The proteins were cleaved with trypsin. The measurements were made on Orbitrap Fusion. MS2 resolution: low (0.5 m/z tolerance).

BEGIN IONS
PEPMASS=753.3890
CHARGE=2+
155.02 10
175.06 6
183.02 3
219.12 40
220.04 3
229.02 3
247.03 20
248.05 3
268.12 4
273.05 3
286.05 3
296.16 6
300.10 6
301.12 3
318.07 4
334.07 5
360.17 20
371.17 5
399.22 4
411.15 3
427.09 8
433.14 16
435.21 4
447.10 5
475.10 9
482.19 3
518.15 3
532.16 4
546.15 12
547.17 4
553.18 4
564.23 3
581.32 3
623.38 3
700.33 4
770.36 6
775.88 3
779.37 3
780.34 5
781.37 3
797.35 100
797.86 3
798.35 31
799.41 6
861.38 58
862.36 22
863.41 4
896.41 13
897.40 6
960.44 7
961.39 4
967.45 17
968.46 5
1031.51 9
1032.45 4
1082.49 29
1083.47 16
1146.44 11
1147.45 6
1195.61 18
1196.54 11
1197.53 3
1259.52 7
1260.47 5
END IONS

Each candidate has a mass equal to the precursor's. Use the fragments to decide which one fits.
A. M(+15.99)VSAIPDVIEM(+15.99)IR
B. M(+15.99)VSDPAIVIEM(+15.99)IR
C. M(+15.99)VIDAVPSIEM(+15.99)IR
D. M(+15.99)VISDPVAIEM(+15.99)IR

Option C: M(+15.99)VIDAVPSIEM(+15.99)IR.

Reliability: 0.99
Ions assigned:
m/z 175.06: y1
m/z 219.12: a2
m/z 229.02: b2-H2O
m/z 247.03: b2
m/z 360.17: b3
m/z 435.21: y3
m/z 447.10: a4
m/z 475.10: b4
m/z 518.15: a5
m/z 546.15: b5
m/z 564.23: y4
m/z 861.38: y7
m/z 862.36: y7 M+1
m/z 960.44: y8
m/z 961.39: y8 M+1
m/z 1031.51: y9
m/z 1032.45: y9 M+1
m/z 1146.44: y10
m/z 1147.45: y10 M+1
m/z 1259.52: y11
m/z 1260.47: y11 M+1